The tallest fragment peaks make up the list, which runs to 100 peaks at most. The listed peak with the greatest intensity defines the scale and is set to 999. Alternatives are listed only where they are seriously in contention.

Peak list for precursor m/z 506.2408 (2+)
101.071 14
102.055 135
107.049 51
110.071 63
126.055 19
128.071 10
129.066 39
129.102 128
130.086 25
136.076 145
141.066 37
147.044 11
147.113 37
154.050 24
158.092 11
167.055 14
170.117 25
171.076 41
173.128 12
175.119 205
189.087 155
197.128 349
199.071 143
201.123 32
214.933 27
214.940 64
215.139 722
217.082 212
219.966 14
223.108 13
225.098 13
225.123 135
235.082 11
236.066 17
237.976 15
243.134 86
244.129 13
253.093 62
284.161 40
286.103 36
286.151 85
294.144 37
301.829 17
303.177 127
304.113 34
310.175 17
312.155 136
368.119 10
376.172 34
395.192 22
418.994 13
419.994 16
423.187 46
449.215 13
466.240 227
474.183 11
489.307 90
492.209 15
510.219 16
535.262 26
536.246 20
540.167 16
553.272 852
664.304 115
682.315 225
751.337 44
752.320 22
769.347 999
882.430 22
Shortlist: {"ELSESYQR": 0.99}
Modifications: none | Precursor error: +0.2 ppm | Cleavages seen: 7 of 7 | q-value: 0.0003 | Source protein: Sll0596 protein (sll0596, Q55852) | Location: 232-239 | Organism: Synechocystis sp. | Order taken from the database: none
What each peak is:
101.071,imm Q
102.055,a1
136.076,imm Y
158.092,y1-NH3
173.128,int LS-CO
175.119,y1
189.087,int SE-CO
199.071,int SE-H2O
201.123,int LS
215.139,a2
217.082,int SE
225.123,b2-H2O
243.134,b2
286.103,int SES-H2O
286.151,y2-NH3
303.177,y2
304.113,int SES
312.155,b3-H2O
376.172,y6-H2O²⁺
449.215,y3-NH3
466.240,y3
535.262,y4-H2O
536.246,y4-NH3
553.272,y4
664.304,y5-H2O
682.315,y5
751.337,y6-H2O
752.320,y6-NH3
769.347,y6
882.430,y7

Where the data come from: Origin (species): Synechocystis sp. PCC 6803. Conditions of this sample: strain: PCC 6803 wild type; material: cells; genotype: wild type carrying rhamnose-inducible FLAG-tagged protein plasmid; medium: CD medium, high-density cultivation; time: 24 h after rhamnose induction; extract: anti-FLAG co-immunoprecipitation eluate. Proteolytic enzyme: trypsin. These spectra were measured on Q Exactive HF. These are deconvoluted peaks, so an ion of higher charge, the precursor included, can appear at its 1+ m/z.